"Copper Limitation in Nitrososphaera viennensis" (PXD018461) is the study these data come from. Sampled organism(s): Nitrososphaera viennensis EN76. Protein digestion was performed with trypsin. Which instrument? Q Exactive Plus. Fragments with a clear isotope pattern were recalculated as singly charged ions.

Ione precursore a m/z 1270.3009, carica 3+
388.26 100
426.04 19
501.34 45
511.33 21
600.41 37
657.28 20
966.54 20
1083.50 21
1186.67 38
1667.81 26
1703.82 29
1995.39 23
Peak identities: 388.26 y(4), 501.34 y(5), 600.41 y(6), 1186.67 y(12)
What it could be: {"VFGTATDASIVGDFASHGVSLMDSGSINGMNGLVIGIAK": "tentative, 60%", "other": "tentative, 40%"}